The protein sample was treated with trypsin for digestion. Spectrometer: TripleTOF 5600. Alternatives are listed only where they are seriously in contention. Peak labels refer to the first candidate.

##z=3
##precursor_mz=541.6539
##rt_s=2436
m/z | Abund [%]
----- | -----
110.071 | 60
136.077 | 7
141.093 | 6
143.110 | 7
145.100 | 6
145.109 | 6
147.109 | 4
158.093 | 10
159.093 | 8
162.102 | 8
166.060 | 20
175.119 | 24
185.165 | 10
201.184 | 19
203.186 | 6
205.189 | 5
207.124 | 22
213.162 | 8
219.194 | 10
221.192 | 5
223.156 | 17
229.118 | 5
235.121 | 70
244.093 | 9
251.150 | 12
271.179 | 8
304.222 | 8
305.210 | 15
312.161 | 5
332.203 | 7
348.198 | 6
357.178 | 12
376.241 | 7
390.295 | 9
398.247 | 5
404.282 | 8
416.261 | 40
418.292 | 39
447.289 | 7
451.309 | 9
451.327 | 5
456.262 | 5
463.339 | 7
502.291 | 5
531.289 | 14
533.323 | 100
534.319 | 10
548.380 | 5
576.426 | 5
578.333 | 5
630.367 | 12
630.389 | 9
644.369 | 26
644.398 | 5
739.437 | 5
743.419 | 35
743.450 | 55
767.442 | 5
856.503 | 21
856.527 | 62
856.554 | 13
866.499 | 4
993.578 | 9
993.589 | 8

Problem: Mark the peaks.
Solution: 175.119 is y1; 416.261 is y3; 531.289 is y4; 644.369 is y5; 743.450 is y6; 856.527 is y7; 993.589 is y8; 418.292 is b1; 533.323 is b2; 630.367 is b3; 767.442 is b4; 158.093 is y1-NH3; 271.179 is y2-NH3; 390.295 is a1; 739.437 is a4; 207.124 is int. PH-CO; 223.156 is int. HL-CO; 229.118 is int. LD; 235.121 is int. PH; 244.093 is int. DQ; 251.150 is int. HL; 357.178 is int. LDQ; 110.071 is imm H; 305.210 is tag ion

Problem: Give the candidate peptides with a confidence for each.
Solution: (itraq8)-LDPHLVLDQLR, very high

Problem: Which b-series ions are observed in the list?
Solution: b1, b2, b3 and b4.

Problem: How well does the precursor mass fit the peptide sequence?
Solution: Referenced to the computed m/z of 541.6559, the error is -3.7 ppm.

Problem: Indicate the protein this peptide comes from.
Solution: Myosin heavy chain 10 (MYH10, A0ABI7Z1Y0), residues 711 to 721; it is shared, with other genes numbering 1.

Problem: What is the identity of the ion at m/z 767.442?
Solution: m/z 767.442 is due to b4, that is, the first 4 residues (LDPH), charge 1+.